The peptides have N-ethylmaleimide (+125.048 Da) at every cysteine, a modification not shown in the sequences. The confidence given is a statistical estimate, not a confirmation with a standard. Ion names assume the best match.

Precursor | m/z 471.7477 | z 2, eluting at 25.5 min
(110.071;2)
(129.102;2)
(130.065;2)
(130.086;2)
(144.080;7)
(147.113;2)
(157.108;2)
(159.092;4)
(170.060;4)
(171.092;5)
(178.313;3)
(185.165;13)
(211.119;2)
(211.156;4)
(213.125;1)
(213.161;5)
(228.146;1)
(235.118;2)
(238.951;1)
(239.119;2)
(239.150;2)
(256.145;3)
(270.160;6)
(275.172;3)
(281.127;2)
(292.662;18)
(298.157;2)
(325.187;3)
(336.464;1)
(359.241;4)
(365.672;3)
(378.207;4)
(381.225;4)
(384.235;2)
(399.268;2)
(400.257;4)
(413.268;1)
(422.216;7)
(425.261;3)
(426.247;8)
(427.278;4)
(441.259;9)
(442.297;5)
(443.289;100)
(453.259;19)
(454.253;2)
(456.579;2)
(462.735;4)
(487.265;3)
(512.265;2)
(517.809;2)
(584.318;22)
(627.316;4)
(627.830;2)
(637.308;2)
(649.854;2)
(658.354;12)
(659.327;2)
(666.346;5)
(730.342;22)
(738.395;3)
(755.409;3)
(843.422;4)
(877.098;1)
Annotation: Imm-H = 110.071, y1-H2O = 129.102, y1-NH3 = 130.086, y1 = 147.113, a2 = 185.165, b2 = 213.161, y6(2+) = 365.672, y3 = 381.225, y7(2+) = 422.216, y4 = 512.265, b6 = 659.327, y6 = 730.342, y7 = 843.422
First choice: VLAM[Oxidation]MPHK (good, 95%); alternatively VLAMM[Oxidation]PHK (speculative, 5%)
The peaks do not settle the modification site.
Modified residues: oxidation on M4
Monoisotopic mass: 941.4827 Da
Error: -1.9 ppm
Observed mass: 941.481 Da

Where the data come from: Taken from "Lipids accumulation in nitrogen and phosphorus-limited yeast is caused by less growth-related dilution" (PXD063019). The study covers Yarrowia lipolytica and Rhodotorula toruloides. Conditions of this sample: strain: IFO0880; material: cells; method: label-free data-dependent acquisition, Orbitrap Fusion Lumos. Proteolytic enzyme: trypsin. Precursors were fragmented using HCD.